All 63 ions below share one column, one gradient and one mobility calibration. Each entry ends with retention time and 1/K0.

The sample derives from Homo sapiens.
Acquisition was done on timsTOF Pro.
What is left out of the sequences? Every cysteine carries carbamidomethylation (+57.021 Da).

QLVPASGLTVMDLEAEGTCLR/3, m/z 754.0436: 86.1 min, 1/K0 1.059
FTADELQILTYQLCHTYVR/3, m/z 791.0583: 92.0 min, 1/K0 1.011
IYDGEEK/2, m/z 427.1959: 12.7 min, 1/K0 0.790
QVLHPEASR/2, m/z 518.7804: 14.4 min, 1/K0 0.851
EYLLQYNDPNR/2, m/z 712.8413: 48.3 min, 1/K0 0.996
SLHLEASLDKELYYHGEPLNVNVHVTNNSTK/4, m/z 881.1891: 63.1 min, 1/K0 1.087
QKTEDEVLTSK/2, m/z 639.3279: 19.3 min, 1/K0 0.936
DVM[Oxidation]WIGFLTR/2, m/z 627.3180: 85.9 min, 1/K0 0.911
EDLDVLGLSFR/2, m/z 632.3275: 83.2 min, 1/K0 0.940
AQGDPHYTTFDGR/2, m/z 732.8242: 28.2 min, 1/K0 0.993
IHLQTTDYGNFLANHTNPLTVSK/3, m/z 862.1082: 65.6 min, 1/K0 1.020
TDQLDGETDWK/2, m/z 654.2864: 39.7 min, 1/K0 0.936
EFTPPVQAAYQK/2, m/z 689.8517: 46.0 min, 1/K0 0.976
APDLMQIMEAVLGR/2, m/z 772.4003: 110.3 min, 1/K0 1.020
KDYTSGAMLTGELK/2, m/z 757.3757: 44.8 min, 1/K0 1.005
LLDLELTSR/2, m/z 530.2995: 61.3 min, 1/K0 0.890
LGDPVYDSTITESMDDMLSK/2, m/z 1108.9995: 86.5 min, 1/K0 1.194
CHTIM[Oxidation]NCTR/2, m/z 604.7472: 0.9 min, 1/K0 0.875
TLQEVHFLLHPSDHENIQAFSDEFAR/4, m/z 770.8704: 72.5 min, 1/K0 0.980
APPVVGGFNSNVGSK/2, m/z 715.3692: 43.8 min, 1/K0 0.991
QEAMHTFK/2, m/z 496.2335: 15.2 min, 1/K0 0.860
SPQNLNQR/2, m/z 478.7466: 5.4 min, 1/K0 0.804
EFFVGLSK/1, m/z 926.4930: 56.2 min, 1/K0 1.231
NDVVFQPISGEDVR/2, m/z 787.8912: 57.4 min, 1/K0 1.037
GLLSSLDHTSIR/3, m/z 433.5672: 51.4 min, 1/K0 0.778
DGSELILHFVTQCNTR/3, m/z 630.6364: 73.2 min, 1/K0 0.880
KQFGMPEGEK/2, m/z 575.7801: 22.9 min, 1/K0 0.888
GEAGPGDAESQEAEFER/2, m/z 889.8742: 38.0 min, 1/K0 1.045
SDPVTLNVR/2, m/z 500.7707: 38.5 min, 1/K0 0.836
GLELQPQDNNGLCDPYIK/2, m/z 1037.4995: 64.6 min, 1/K0 1.197
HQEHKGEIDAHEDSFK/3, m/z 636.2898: 16.2 min, 1/K0 0.892
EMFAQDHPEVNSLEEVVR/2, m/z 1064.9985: 63.4 min, 1/K0 1.234
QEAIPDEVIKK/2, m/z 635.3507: 35.3 min, 1/K0 0.949
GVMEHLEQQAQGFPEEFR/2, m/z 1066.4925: 70.2 min, 1/K0 1.229
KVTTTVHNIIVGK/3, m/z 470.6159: 29.8 min, 1/K0 0.817
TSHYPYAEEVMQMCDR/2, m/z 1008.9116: 53.1 min, 1/K0 1.158
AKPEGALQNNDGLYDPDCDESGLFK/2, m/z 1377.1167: 61.2 min, 1/K0 1.349
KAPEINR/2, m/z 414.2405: 2.2 min, 1/K0 0.760
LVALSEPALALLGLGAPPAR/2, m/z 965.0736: 103.2 min, 1/K0 1.158
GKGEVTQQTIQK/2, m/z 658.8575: 14.9 min, 1/K0 0.957
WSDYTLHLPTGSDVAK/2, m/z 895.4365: 60.2 min, 1/K0 1.129
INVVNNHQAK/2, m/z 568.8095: 12.5 min, 1/K0 0.902
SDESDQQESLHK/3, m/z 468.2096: 12.5 min, 1/K0 0.760
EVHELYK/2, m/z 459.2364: 16.7 min, 1/K0 0.823
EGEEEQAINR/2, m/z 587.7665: 20.6 min, 1/K0 0.871
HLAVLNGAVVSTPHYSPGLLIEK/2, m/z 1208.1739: 68.0 min, 1/K0 1.329
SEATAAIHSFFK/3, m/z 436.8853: 52.5 min, 1/K0 0.795
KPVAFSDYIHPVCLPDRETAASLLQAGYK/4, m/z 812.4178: 76.7 min, 1/K0 1.061
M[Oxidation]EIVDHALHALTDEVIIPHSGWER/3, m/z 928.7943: 78.7 min, 1/K0 1.124
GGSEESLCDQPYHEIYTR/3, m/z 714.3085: 45.1 min, 1/K0 0.917
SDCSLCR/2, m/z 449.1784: 11.4 min, 1/K0 0.780
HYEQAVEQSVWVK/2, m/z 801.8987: 42.9 min, 1/K0 1.065
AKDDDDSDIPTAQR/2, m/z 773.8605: 22.4 min, 1/K0 1.023
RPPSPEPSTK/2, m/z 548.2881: 8.8 min, 1/K0 0.844
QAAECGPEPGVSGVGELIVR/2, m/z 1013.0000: 65.3 min, 1/K0 1.175
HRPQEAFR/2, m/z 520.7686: 3.2 min, 1/K0 0.860
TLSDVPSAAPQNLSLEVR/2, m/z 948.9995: 64.8 min, 1/K0 1.158
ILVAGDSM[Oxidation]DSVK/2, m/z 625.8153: 34.9 min, 1/K0 0.974
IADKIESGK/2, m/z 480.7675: 12.7 min, 1/K0 0.827
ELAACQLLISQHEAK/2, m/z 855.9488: 50.0 min, 1/K0 1.158
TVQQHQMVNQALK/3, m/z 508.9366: 24.8 min, 1/K0 0.807
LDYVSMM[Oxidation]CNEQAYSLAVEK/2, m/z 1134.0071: 65.8 min, 1/K0 1.247
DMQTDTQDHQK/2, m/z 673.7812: 4.8 min, 1/K0 0.973